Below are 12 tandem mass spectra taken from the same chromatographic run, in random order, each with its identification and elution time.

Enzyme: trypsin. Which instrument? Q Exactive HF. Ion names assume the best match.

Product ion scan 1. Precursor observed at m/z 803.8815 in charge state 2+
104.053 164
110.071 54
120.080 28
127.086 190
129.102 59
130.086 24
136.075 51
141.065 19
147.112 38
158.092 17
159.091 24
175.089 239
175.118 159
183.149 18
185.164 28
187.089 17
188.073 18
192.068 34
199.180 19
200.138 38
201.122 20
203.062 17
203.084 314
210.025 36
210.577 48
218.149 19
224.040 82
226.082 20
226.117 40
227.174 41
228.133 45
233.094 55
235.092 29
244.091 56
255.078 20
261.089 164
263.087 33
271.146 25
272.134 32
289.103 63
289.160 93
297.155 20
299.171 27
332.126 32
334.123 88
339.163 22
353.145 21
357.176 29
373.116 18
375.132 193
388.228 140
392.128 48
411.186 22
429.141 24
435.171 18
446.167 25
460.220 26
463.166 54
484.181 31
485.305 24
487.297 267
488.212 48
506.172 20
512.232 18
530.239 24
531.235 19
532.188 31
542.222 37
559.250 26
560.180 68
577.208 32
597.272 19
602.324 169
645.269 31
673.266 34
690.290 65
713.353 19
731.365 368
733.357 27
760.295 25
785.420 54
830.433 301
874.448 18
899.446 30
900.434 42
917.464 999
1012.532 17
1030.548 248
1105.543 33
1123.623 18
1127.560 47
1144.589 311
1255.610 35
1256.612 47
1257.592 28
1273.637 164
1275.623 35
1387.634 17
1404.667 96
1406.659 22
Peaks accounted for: 175.12 y1 | 289.16 y2 | 388.23 y3 | 487.30 y4 | 602.32 y5 | 731.37 y6 | 830.43 y7 | 917.46 y8 | 1030.55 y9 | 1144.59 y10 | 1273.64 y11 | 1404.67 y12 | 203.08 b2 | 334.12 b3 | 463.17 b4 | 577.21 b5 | 690.29 b6 | 158.09 y1-NH3 | 272.13 y2-NH3 | 713.35 y6-H2O | 899.45 y8-H2O | 900.43 y8-NH3 | 1012.53 y9-H2O | 1127.56 y10-NH3 | 1255.61 y11-H2O | 1256.61 y11-NH3 | 1387.63 y12-NH3 | 560.18 b5-NH3 | 673.27 b6-NH3 | 760.30 b7-NH3 | 175.09 a2 | 435.17 a4 | 200.14 internal NL-CO | 201.12 internal LS | 226.08 internal EN-H2O | 228.13 internal NL | 233.09 internal ME-CO | 235.09 internal MM-CO | 244.09 internal EN | 261.09 internal ME | 263.09 internal MM | 339.16 internal ENL-H2O | 357.18 internal ENL | 375.13 internal MEN | 392.13 internal MME | 488.21 internal MENL | 506.17 internal MMEN | 104.05 imm(M)
ID: AMMENLSVEDVVNR (prob. 99%)
Elution time: 42.7 minutes

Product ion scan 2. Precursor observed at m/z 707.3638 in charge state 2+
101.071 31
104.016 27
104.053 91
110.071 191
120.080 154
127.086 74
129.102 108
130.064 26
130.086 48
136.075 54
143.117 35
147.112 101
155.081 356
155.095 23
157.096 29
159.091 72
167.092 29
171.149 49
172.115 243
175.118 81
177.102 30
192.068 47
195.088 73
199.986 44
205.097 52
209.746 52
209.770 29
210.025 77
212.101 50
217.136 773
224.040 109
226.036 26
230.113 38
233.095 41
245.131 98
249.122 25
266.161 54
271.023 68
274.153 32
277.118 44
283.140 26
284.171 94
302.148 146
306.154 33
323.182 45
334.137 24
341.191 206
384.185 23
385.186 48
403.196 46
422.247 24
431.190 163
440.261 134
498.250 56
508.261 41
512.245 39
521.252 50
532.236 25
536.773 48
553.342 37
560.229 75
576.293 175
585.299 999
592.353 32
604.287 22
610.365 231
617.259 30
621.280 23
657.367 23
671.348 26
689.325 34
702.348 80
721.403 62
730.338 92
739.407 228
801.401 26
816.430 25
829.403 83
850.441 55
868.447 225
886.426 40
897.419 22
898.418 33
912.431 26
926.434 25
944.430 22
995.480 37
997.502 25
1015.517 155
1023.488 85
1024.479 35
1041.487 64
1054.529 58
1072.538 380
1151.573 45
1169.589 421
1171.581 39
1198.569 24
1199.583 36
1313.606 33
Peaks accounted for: 147.11 y1 | 284.17 y2 | 341.19 y3 | 440.26 y4 | 553.34 y5 | 610.37 y6 | 739.41 y7 | 868.45 y8 | 1015.52 y9 | 508.26 y9^2 | 1072.54 y10 | 536.77 y10^2 | 1169.59 y11 | 585.30 y11^2 | 245.13 b2 | 129.10 y1-H2O | 130.09 y1-NH3 | 266.16 y2-H2O | 323.18 y3-H2O | 422.25 y4-H2O | 721.40 y7-H2O | 850.44 y8-H2O | 997.50 y9-H2O | 1054.53 y10-H2O | 1151.57 y11-H2O | 576.29 y11-H2O^2 | 217.14 a2 | 127.09 internal PG-CO | 155.08 internal PG | 157.10 internal VG | 167.09 internal GH-CO | 177.10 internal GF-CO | 195.09 internal GH | 205.10 internal GF | 249.12 internal FE-CO | 277.12 internal FE | 302.15 internal PGF | 334.14 internal GFE | 431.19 internal PGFE | 560.23 internal PGFEE | 617.26 internal PGFEEG | 104.05 imm(M) | 110.07 imm(H) | 120.08 imm(F)
ID: MIPGFEEGLVGHK (prob. 99%)
Elution time: 38.1 minutes

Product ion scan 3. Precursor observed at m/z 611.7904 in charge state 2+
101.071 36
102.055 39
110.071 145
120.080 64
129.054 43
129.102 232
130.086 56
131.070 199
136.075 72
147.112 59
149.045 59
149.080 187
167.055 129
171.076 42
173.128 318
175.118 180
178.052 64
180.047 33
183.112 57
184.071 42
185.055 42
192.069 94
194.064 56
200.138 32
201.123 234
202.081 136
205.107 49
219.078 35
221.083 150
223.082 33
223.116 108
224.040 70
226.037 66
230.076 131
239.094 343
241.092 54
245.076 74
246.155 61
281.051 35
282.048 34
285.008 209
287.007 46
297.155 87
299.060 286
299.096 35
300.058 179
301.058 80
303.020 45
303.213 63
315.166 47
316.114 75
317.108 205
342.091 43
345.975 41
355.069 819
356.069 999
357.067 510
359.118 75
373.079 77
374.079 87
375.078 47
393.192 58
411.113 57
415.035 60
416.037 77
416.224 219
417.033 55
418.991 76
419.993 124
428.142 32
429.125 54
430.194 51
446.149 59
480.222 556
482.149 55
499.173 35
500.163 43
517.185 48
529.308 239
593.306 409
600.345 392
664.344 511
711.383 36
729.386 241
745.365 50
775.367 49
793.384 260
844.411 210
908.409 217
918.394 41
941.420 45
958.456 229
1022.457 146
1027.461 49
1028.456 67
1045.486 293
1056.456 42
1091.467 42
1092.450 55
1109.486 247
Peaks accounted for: 175.12 y1 | 246.16 y2 | 393.19 y3 | 480.22 y4 | 593.31 y5 | 297.16 y5^2 | 664.34 y6 | 793.38 y7 | 908.41 y8 | 1022.46 y9 | 1109.49 y10 | 201.12 b2 | 315.17 b3 | 430.19 b4 | 416.22 y4-CH4SO | 529.31 y5-CH4SO | 600.35 y6-CH4SO | 729.39 y7-CH4SO | 775.37 y7-H2O | 844.41 y8-CH4SO | 958.46 y9-CH4SO | 1045.49 y10-CH4SO | 1091.47 y10-H2O | 1092.45 y10-NH3 | 183.11 b2-H2O | 173.13 a2 | 299.10 internal SND-H2O | 316.11 internal DEA | 317.11 internal SND | 359.12 internal NDE | 446.15 internal SNDE | 102.06 imm(E)
ID: ISNDEAISM[Oxidation]AR (prob. 99%)
Elution time: 21.4 minutes

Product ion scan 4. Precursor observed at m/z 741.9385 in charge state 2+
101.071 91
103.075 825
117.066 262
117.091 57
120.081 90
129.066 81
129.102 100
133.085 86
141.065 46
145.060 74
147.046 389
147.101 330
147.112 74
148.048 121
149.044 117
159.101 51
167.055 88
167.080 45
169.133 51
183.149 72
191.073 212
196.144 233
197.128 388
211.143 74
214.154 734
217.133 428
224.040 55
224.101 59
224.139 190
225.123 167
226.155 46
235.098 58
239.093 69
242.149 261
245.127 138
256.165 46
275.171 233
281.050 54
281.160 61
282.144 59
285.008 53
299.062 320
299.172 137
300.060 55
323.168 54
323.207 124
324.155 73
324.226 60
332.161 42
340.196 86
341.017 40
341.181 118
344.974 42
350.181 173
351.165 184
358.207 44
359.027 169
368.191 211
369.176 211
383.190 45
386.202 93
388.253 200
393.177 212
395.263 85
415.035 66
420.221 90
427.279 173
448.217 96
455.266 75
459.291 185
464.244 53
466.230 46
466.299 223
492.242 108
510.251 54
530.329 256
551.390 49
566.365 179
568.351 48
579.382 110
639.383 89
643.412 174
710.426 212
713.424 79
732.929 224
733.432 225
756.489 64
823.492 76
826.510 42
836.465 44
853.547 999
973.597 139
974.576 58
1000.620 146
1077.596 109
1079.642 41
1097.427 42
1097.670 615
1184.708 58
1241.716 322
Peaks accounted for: 147.11 y1 | 275.17 y3 | 388.25 y4 | 459.29 y5 | 530.33 y6 | 643.41 y7 | 756.49 y8 | 853.55 y9 | 427.28 y9^2 | 1000.62 y10 | 1097.67 y11 | 1184.71 y12 | 1241.72 y13 | 242.15 b2 | 299.17 b3 | 386.20 b4 | 129.10 y1-H2O | 224.14 b2-H2O | 225.12 b2-NH3 | 281.16 b3-H2O | 282.14 b3-NH3 | 368.19 b4-H2O | 369.18 b4-NH3 | 466.23 b5-NH3 | 1077.60 b11-H2O | 101.07 a1 | 214.15 a2 | 358.21 a4 | 732.93 parent-H2O^2 | 117.07 internal GS-CO | 129.07 internal GA | 145.06 internal GS | 183.15 internal PL-CO | 211.14 internal PL | 217.13 internal PF-CO | 245.13 internal PF | 256.17 internal LAA | 324.23 internal PLL | 332.16 internal SPF | 395.26 internal PLLA | 455.27 internal PFPL | 466.30 internal PLLAA | 568.35 internal PFPLL | 579.38 internal PLLAAI | 639.38 internal PFPLLA | 120.08 imm(F) | 733.43 parent-H2O^2 isotope
ID: QLGSPFPLLAAIGAK (prob. 99%)
Elution time: 58.1 minutes

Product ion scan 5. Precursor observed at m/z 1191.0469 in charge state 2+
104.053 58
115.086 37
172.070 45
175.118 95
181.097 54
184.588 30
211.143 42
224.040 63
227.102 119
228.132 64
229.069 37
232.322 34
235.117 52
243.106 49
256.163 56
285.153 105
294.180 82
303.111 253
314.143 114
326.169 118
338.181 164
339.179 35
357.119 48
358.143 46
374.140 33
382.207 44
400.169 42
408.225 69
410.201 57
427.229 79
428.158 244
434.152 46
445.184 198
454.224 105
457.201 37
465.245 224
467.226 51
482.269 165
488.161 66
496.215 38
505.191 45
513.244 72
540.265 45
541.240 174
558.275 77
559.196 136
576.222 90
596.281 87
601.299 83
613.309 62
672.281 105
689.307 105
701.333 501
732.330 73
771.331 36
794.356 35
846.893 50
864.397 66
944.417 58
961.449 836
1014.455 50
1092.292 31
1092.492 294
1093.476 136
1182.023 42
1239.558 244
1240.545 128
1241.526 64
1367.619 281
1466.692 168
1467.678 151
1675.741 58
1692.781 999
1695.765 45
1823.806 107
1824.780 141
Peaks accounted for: 175.12 y1 | 338.18 y2 | 467.23 y3 | 701.33 y5 | 864.40 y6 | 961.45 y7 | 1092.49 y8 | 1239.56 y9 | 1367.62 y10 | 1466.69 y11 | 1692.78 y13 | 846.89 y13^2 | 1823.81 y14 | 256.16 b3 | 427.23 b5 | 558.28 b6 | 689.31 b7 | 944.42 y7-NH3 | 1675.74 y13-NH3 | 410.20 b5-NH3 | 540.27 b6-H2O | 541.24 b6-NH3 | 672.28 b7-NH3 | 115.09 a2 | 1182.02 parent-H2O^2 | 172.07 internal NG | 227.10 internal PE | 228.13 internal IN | 235.12 internal PH | 285.15 internal ING | 303.11 internal NGM | 326.17 internal PEV | 358.14 internal MPE | 434.15 internal NGMM | 601.30 internal PEVQF | 104.05 imm(M)
ID: AAINGMMPEVQFMPYPHEYR (prob. 99%)
Elution time: 48.6 minutes

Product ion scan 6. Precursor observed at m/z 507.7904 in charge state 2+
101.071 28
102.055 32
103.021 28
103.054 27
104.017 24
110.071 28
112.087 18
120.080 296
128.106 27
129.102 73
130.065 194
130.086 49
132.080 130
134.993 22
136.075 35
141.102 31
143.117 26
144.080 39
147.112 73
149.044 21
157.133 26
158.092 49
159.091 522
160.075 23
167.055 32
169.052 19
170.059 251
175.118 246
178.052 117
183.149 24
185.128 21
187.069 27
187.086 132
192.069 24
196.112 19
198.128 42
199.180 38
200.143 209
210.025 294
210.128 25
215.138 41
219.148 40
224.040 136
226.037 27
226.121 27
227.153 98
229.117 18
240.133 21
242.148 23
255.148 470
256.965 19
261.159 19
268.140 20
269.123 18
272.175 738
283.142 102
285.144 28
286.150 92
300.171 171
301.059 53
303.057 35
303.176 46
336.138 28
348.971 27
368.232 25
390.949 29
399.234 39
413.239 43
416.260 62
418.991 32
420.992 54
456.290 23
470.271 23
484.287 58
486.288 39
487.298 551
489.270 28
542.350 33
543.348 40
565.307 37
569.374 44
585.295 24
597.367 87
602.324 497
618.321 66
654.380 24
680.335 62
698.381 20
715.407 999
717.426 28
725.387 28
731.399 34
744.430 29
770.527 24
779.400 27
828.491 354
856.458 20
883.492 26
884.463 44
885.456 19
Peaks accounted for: 175.12 y1 | 303.18 y2 | 416.26 y3 | 487.30 y4 | 602.32 y5 | 715.41 y6 | 828.49 y7 | 300.17 b2 | 158.09 y1-NH3 | 286.15 y2-NH3 | 399.23 y3-NH3 | 470.27 y4-NH3 | 585.30 y5-NH3 | 698.38 y6-NH3 | 272.18 a2 | 157.13 internal AL-CO | 185.13 internal AL | 187.07 internal DA | 229.12 internal ID | 242.15 internal LQ | 413.24 internal LIDA | 101.07 imm(Q) | 112.09 imm(R-NH3) | 159.09 imm(W)
ID: WLIDALQR (prob. 99%)
Elution time: 47.9 minutes

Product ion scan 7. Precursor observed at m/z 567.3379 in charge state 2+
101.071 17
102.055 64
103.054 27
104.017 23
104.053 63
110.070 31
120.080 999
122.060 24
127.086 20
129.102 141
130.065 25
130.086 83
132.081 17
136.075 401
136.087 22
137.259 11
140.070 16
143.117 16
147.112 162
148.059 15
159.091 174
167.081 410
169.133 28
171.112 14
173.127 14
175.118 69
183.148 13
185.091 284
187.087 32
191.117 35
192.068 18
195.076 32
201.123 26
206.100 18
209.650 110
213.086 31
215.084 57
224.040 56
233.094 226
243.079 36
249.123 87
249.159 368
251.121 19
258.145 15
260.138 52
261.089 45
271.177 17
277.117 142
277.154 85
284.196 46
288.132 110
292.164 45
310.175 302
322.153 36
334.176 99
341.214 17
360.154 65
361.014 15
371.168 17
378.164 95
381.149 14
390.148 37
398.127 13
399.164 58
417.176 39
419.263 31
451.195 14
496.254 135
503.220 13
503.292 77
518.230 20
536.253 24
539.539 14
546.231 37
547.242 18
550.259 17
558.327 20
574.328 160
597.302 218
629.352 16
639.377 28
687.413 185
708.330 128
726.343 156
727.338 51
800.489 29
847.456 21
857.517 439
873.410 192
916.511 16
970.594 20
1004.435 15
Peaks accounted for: 175.12 y1 | 503.29 y4 | 574.33 y5 | 687.41 y6 | 800.49 y7 | 857.52 y8 | 970.59 y9 | 277.15 b2 | 334.18 b3 | 271.18 y2-NH3 | 249.16 a2 | 558.33 parent-H2O^2 | 284.20 internal IGL | 101.07 imm(Q) | 136.08 imm(Y)
ID: YIGLLASQLR (prob. 99%)
Likely interfering peptide: EMFETWYK, 2+, precursor 567.25. Ions: 147.11 y1 | 261.09 b2 | 310.18 y2 | 496.25 y3 | 597.30 y4 | 726.34 y5 | 873.41 y6
Elution time: 43.5 minutes

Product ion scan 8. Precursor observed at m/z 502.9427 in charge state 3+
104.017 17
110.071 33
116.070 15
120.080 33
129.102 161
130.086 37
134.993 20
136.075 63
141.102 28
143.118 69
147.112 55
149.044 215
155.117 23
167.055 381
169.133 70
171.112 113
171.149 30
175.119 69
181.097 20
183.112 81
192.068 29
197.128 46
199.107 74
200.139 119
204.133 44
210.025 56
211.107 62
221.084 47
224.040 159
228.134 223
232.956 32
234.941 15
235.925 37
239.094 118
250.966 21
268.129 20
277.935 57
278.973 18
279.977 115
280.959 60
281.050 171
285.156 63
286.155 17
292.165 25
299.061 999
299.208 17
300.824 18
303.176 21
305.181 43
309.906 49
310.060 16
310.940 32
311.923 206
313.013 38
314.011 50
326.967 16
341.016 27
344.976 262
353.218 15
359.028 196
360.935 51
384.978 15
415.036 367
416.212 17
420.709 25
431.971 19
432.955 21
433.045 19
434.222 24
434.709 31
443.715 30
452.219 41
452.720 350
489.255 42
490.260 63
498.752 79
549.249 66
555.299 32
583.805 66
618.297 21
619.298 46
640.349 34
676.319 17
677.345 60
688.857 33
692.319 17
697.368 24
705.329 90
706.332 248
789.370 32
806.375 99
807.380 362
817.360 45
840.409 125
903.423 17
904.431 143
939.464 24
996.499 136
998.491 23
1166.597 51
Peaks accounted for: 147.11 y1 | 204.13 y2 | 305.18 y3 | 434.22 y4 | 549.25 y5 | 677.35 y6 | 840.41 y7 | 420.71 y7^2 | 996.50 y9 | 498.75 y9^2 | 555.30 y10^2 | 1166.60 y11 | 583.81 y11^2 | 640.35 y12^2 | 697.37 y13^2 | 228.13 b2 | 129.10 y1-H2O | 130.09 y1-NH3 | 416.21 y4-H2O | 688.86 y13-NH3^2 | 211.11 b2-NH3 | 200.14 a2 | 136.08 imm(Y)
ID: INLGIGVYKDETGK (prob. 99%)
Elution time: 35.0 minutes

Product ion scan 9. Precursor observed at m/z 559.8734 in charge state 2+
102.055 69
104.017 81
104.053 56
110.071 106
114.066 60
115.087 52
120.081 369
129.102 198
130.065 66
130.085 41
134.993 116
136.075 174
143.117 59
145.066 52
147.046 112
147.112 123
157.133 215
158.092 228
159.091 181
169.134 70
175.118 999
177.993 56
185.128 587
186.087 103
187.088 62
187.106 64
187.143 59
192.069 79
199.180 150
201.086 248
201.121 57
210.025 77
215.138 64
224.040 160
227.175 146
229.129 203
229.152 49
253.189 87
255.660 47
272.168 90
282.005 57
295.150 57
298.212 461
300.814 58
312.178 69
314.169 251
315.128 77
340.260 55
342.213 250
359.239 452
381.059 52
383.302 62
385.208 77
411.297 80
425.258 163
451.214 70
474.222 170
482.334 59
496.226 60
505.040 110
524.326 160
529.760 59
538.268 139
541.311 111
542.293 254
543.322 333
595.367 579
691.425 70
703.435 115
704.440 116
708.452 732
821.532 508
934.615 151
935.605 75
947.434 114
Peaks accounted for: 175.12 y1 | 312.18 y2 | 425.26 y3 | 524.33 y4 | 595.37 y5 | 708.45 y6 | 821.53 y7 | 934.62 y8 | 185.13 b2 | 298.21 b3 | 411.30 b4 | 158.09 y1-NH3 | 295.15 y2-NH3 | 691.43 y6-NH3 | 157.13 a2 | 383.30 a4 | 199.18 internal IL-CO | 227.18 internal IL | 340.26 internal ILL | 110.07 imm(H)
ID: LAILLAVLHR (prob. 99%)
Elution time: 49.8 minutes

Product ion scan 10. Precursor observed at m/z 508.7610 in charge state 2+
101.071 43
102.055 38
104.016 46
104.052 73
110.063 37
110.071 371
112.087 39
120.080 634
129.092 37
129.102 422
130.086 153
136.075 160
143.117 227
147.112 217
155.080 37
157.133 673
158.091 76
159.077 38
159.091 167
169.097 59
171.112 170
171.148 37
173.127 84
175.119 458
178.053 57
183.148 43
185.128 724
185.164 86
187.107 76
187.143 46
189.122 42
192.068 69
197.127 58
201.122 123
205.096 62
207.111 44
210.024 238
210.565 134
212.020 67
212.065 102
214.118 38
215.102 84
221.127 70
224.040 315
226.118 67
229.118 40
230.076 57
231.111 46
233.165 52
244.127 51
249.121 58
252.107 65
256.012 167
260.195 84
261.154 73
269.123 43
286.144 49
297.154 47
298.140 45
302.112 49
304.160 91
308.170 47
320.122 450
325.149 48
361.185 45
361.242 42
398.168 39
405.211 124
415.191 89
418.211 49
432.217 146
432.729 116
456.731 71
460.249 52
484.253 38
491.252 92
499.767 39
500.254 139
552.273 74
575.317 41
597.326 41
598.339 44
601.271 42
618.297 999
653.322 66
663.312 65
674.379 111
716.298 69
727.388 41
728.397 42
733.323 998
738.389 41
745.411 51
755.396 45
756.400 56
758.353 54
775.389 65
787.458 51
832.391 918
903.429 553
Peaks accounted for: 175.12 y1 | 304.16 y2 | 432.22 y3 | 618.30 y4 | 733.32 y5 | 832.39 y6 | 903.43 y7 | 185.13 b2 | 158.09 y1-NH3 | 415.19 y3-NH3 | 601.27 y4-NH3 | 716.30 y5-NH3 | 157.13 a2 | 143.12 internal AV-CO | 171.11 internal AV | 187.11 internal VD-CO | 215.10 internal VD | 302.11 internal DW | 101.07 imm(Q) | 102.06 imm(E) | 112.09 imm(R-NH3) | 159.09 imm(W)
ID: LAVDWQER (prob. 99%)
Elution time: 33.4 minutes

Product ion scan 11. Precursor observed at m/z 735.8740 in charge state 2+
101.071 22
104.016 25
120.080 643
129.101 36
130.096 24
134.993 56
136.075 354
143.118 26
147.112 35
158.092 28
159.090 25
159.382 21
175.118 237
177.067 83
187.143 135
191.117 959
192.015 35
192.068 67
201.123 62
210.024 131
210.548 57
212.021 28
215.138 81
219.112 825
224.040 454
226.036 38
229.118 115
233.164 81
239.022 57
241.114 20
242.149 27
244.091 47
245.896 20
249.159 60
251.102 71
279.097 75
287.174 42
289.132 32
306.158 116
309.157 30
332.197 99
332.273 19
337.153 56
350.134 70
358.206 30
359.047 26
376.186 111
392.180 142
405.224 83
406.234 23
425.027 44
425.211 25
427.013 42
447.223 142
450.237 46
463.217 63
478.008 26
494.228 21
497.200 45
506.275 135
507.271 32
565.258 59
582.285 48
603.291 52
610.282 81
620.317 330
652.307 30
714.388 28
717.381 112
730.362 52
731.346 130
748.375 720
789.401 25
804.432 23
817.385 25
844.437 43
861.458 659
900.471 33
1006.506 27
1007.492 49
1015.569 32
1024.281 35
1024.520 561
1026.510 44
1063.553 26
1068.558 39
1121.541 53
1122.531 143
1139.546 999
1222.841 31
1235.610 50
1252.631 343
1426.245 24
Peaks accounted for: 175.12 y1 | 306.16 y2 | 405.22 y3 | 506.28 y4 | 620.32 y5 | 748.38 y6 | 861.46 y7 | 1024.52 y8 | 1139.55 y9 | 1252.63 y10 | 219.11 b2 | 332.20 b3 | 447.22 b4 | 610.28 b5 | 158.09 y1-NH3 | 289.13 y2-NH3 | 603.29 y5-NH3 | 730.36 y6-H2O | 731.35 y6-NH3 | 844.44 y7-NH3 | 1006.51 y8-H2O | 1007.49 y8-NH3 | 1121.54 y9-H2O | 1235.61 y10-NH3 | 191.12 a2 | 201.12 internal TV | 229.12 internal ID | 242.15 internal LQ | 251.10 internal DY-CO | 279.10 internal DY | 376.19 internal FID | 392.18 internal IDY | 101.07 imm(Q) | 120.08 imm(F) | 136.08 imm(Y)
ID: AFIDYLQNTVMR (prob. 85%) or AFIDYIQNTVMR (prob. 15%)
Elution time: 52.9 minutes

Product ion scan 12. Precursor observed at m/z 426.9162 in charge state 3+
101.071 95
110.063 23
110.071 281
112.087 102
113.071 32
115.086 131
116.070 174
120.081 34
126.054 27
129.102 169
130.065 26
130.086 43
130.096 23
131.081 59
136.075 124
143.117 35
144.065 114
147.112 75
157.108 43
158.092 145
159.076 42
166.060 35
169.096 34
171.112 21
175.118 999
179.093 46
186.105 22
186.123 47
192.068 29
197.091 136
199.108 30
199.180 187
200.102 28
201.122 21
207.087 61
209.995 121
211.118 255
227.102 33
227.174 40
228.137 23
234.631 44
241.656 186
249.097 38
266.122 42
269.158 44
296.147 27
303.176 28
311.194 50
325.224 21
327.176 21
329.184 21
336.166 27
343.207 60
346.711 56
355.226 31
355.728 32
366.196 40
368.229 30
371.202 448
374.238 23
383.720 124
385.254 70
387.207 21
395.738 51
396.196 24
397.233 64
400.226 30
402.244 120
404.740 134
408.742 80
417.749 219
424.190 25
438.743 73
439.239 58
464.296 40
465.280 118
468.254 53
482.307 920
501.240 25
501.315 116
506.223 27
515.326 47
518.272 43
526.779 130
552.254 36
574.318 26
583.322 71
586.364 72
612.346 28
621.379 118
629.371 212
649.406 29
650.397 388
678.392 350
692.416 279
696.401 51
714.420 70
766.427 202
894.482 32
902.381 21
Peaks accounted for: 175.12 y1 | 402.24 y3 | 501.32 y4 | 629.37 y5 | 766.43 y6 | 383.72 y6^2 | 894.48 y7 | 526.78 y9^2 | 583.32 y10^2 | 227.17 b2 | 157.11 y1-H2O | 158.09 y1-NH3 | 612.35 y5-NH3 | 439.24 y7-NH3^2 | 518.27 y9-NH3^2 | 574.32 y10-H2O^2 | 199.18 a2 | 424.19 internal SAQH | 101.07 imm(Q) | 110.07 imm(H) | 112.09 imm(R-NH3)
ID: LLSAQHQVQVR (prob. 99%)
Elution time: 21.2 minutes